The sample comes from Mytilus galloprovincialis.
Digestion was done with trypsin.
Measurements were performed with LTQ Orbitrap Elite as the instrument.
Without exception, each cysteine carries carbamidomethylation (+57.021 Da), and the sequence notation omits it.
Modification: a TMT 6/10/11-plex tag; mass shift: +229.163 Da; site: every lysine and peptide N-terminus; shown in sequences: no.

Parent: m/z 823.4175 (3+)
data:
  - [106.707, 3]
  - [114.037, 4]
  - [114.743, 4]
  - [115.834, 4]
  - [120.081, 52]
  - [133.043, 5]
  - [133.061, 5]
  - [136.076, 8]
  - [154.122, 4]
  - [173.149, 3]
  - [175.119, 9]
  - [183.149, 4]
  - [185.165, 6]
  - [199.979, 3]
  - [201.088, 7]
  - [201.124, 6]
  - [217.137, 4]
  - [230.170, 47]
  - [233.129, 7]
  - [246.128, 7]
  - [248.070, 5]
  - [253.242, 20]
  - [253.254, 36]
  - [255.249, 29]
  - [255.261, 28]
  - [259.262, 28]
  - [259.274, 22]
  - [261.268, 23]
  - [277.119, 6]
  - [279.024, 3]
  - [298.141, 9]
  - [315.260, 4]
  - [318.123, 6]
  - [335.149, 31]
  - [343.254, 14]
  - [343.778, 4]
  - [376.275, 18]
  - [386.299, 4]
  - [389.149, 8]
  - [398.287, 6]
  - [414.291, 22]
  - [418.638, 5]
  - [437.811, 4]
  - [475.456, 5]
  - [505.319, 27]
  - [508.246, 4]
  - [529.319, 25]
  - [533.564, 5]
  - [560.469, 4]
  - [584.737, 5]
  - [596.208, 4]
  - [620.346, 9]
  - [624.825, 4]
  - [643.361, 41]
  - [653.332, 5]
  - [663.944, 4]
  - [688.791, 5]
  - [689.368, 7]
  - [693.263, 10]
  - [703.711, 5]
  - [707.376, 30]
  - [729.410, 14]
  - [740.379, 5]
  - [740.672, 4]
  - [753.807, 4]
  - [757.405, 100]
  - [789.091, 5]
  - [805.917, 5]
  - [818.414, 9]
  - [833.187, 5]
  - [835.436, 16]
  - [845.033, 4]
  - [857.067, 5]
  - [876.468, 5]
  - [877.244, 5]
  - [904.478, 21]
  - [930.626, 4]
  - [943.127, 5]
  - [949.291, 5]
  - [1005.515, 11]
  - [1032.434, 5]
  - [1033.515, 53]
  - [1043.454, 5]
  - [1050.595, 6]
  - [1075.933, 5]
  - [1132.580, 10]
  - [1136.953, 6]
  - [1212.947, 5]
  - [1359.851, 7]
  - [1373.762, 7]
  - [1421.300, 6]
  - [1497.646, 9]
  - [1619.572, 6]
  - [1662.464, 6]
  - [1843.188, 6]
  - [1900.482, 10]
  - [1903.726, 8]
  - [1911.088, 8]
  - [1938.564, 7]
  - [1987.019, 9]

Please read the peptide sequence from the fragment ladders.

Precursor at m/z 823.4175 and 3+, hence neutral mass 2467.231 Da.

y ions: C-terminus first, starting mass water plus a proton (19.018):
y1 376.275: +357.257 = K(+229.16)
y2 505.319: +129.044 = E
y3 620.346: +115.027 = D
y4 707.376: +87.030 = S
y5 835.436: +128.060 = Q
MH+ - last y ion: 1632.80 = a gap of unknown composition

From a start of one proton (1.007), the b ions read from the N-terminal end:
b1 343.254: +342.247 = L/I with the terminal +229.16
b2 414.291: +71.037 = A
b3 529.319: +115.028 = D
b4 643.361: +114.042 = N
b5 757.405: +114.044 = N
b6 904.478: +147.073 = F
b7 1033.515: +129.037 = E
b8 1132.580: +99.065 = V

Joining the ladders at b 1132.580 and y 835.436: 501.23 = a gap of unknown composition

Partial sequence: LADNNFEV<gap 501.23>QSDEK. Read L as L or I.

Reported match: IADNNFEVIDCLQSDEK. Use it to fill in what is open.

The gap of 501.23 is IDC[Carbamidomethyl]L, calculated 501.226.
Total: 2467.231 Da calculated, 2467.231 Da from the precursor.

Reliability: secure
Assignments: 376.275: y1, 505.319: y2, 620.346: y3, 707.376: y4, 835.436: y5, 343.254: b1, 414.291: b2, 529.319: b3, 643.361: b4, 757.405: b5, 904.478: b6, 1033.515: b7, 1132.580: b8, 689.368: y4-H2O, 818.414: y5-NH3, 740.379: b5-NH3, 315.260: a1, 386.299: a2, 729.410: a5, 1005.515: a7, 277.119: FE internal, 389.149: IDC internal, 120.081: F immonium, 133.043: C(cam) immonium, 230.170: tag ion